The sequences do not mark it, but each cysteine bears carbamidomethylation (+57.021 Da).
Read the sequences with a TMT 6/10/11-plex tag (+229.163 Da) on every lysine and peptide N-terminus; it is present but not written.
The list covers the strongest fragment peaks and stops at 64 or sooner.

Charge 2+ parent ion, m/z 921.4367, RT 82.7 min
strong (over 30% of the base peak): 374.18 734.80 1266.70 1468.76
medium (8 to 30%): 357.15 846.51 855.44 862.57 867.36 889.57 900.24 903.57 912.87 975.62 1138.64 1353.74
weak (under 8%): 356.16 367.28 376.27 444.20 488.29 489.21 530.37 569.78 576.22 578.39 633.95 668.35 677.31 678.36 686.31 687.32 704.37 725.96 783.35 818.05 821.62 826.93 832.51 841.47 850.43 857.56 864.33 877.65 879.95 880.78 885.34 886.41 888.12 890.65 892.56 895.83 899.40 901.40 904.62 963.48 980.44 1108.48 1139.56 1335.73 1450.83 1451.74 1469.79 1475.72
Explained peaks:
356.16,y4-18
357.15,y4-17
367.28,b1
374.18,y4
489.21,y5
530.37,b2
576.22,y6
686.31,y7-18
704.37,y7
734.80,b10(2+)
826.93,b12(2+)
846.51,b13-18(2+)
850.43,y8-17
855.44,b13(2+)
862.57,b5
867.36,y8
963.48,y9-17
975.62,b6
980.44,y9
1108.48,y10
1138.64,b7
1139.56,b7 iso1
1266.70,b8
1335.73,b9-18
1353.74,b9
1451.74,b10-17
1468.76,b10
1469.79,b10 iso1
1475.72,y13
Peptide call: HYGFQLYQSDPSGN
How sure: very strong
PTMs: only the fixed ones
Formula: C80[13C]4H117N20[15N]O26
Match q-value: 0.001
Source protein: Proteasome subunit alpha type-4 (PSMA4, P25789)
Observed mass: 1840.859 Da
Cleavage: one end was not made by the enzyme

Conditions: The sample material stems from Homo sapiens. Sample details: run type: fraction series; strain: Jurkat; material: cells; health: T-cell acute lymphoblastic leukemia cell line; time: 4 hours; tmt channels: vehicle (DMSO) x3, ALV1 1 µM, ALV2 1 µM; fraction: 12. Cleaved with trypsin. Instrument = Orbitrap Fusion Lumos; fragmentation = CID. Fragment tolerance: 0.5 m/z.